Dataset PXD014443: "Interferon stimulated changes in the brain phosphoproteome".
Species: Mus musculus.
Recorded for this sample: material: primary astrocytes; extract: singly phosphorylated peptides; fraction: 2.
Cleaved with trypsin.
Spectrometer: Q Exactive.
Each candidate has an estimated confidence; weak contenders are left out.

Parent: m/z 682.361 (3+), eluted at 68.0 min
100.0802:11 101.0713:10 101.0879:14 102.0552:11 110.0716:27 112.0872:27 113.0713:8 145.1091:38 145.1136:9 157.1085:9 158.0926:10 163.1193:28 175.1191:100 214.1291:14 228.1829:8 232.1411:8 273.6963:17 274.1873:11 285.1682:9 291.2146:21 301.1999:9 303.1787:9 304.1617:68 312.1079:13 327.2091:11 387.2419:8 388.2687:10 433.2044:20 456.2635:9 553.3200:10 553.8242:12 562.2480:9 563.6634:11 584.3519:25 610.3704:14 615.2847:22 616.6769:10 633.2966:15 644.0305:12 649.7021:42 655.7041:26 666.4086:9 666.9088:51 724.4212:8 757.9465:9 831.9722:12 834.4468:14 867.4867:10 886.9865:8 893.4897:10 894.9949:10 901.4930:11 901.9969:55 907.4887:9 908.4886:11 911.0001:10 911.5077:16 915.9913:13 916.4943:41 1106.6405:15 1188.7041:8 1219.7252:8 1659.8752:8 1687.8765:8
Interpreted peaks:
y1: 175.1191
y2: 304.1617
y3: 433.2044
y4: 562.2480
y5: 834.4468
y6: 1106.6405
y6^2: 553.8242
y7: 1219.7252
y7^2: 610.3704
y8^2: 666.9088
y9^2: 724.4212
y11^2: 831.9722
y12^2: 867.4867
b1: 312.1079
y1-H2O: 157.1085
y1-NH3: 158.0926
b2-H3PO4: 285.1682
b5-H3PO4: 615.2847
b10-H3PO4^2: 757.9465
b12-H3PO4^2: 886.9865
precursor-H3PO4^3: 649.7021
immonium Q: 101.0713
immonium E: 102.0552
immonium R-NH3: 112.0872
cleaved tag: 145.1091
Suggested sequence: [iTRAQ4plex]-S[Phospho]ASQDLIK[iTRAQ4plex]K[iTRAQ4plex]EEER
Reliability: 85%
Also possible: [iTRAQ4plex]-SAS[Phospho]QDLIK[iTRAQ4plex]K[iTRAQ4plex]EEER 10%
Modified residues: an iTRAQ 4-plex tag on the N-terminus, phosphorylation on S1, an iTRAQ 4-plex tag on K8 and an iTRAQ 4-plex tag on K9 | Chemical formula: C75[13C]9H146N22[15N]3O31P | Calculated mass: 2044.0567 Da | Bond coverage: 11 of 12 | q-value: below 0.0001 | From protein: LIM and calponin homology domains-containing protein 1 (Limch1, Q3UH68) | Residues: 377-389 | Measured neutral mass: 2044.061 Da | Order not fixed by the main ion series: S3-Q4